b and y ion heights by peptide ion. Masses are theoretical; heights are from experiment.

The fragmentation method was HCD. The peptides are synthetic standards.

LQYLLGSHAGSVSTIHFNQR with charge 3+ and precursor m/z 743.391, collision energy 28
175.119 89 y1
242.150 999 b2
351.178 178 y5++
405.213 511 b3
417.220 111 y3
518.297 155 b4
564.289 311 y4
623.320 67 y11++
658.839 133 y12++
701.348 444 y5
727.368 289 y13++
770.884 178 y14++
799.395 932 y15++
814.432 67 y6
855.937 799 y16++
912.494 466 b8
915.480 133 y7
994.011 955 y18++
1002.512 200 y8
1058.040 44 y19++
1101.580 44 y9
1188.612 67 y10
1245.633 178 y11
1316.671 111 y12

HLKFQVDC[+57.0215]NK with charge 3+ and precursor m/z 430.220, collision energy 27
147.113 330 y1
251.150 579 b2
261.156 210 y2
263.660 110 b4++
268.610 40 y4++
318.145 40 y5++
327.690 80 b5++
377.224 140 b6++
379.245 120 b3
421.186 539 y3
434.737 659 b7++
514.753 170 b8++
519.755 300 y8++
526.314 50 b4
536.213 999 y4
571.774 130 b9++
576.298 519 y9++
635.282 929 y5
654.372 170 b5
753.441 100 b6
763.340 120 y6
868.468 80 b7
910.409 300 y7
1028.498 30 b8

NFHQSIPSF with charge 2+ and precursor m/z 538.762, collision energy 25
166.086 170 y1
253.118 90 y2
350.171 999 y3
399.178 50 b3
412.706 40 b7++
456.222 20 b8++
527.236 90 b4
614.268 160 b5
727.352 519 b6
911.437 60 b8

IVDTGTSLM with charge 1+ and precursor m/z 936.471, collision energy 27
213.160 222 b2
263.142 190 y2
328.187 380 b3
350.174 127 y3
429.234 476 b4
451.222 143 y4
486.256 476 b5
508.244 95 y5
587.304 619 b6
609.291 460 y6
674.336 999 b7
724.318 270 y7
787.420 729 b8
823.387 111 y8

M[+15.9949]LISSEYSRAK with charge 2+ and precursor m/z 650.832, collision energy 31
147.113 20 y1
218.150 20 y2
261.127 420 b2
374.211 440 b3
420.714 10 y7++
461.283 50 y4
464.230 50 y8++
520.772 110 y9++
577.314 20 y10++
624.346 130 y5
753.389 90 y6
840.421 240 y7
927.453 999 y8
1040.537 509 y9
1153.621 40 y10

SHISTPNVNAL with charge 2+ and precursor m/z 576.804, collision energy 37
132.102 220 y1
203.139 270 y2
225.098 959 b2
312.161 140 b6++
317.182 40 y3
338.182 749 b3
369.182 100 b7++
418.717 90 b8++
425.214 280 b4
511.257 30 b10++
526.262 579 b5
623.315 30 b6
627.346 20 y6
737.358 999 b7
836.426 230 b8
950.469 60 b9
1021.506 10 b10

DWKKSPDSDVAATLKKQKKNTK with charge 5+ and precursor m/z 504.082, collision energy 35
147.113 819 y1
248.160 190 y2
302.114 230 b2
323.171 60 b5++
362.203 190 y3
371.698 90 b6++
372.580 40 y9+++
373.730 40 y6++
406.263 190 y10+++
429.211 170 b7++
429.942 130 y11+++
430.208 40 b3
437.777 160 y7++
453.621 140 y12+++
472.727 260 b8++
486.644 50 y13+++
490.298 200 y4
501.825 420 y8++
524.986 40 y14+++
530.241 999 b9++
553.997 50 y15+++
558.367 370 y9++
579.775 240 b10++
590.984 40 b16+++
592.339 330 y16+++
608.890 589 y10++
615.293 150 b11++
618.393 110 y5
644.409 639 y11++
645.336 80 b5
679.928 509 y12++
696.399 50 y19+++
729.462 130 y13++
746.452 140 y6
874.547 180 y7
888.005 50 y16++
1002.642 40 y8
1059.474 50 b9

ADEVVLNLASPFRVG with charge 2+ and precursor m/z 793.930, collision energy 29
175.108 20 y2
187.071 270 b2
316.114 849 b3
331.209 120 y3
415.182 869 b4
478.277 30 y4
514.251 430 b5
575.330 799 y5
627.335 170 b6
662.362 999 y6
706.880 20 b13++
733.399 949 y7
741.378 100 b7
846.483 360 y8
854.462 170 b8
925.499 60 b9
960.526 789 y9
1012.531 30 b10
1073.610 849 y10
1172.679 490 y11
1271.747 60 y12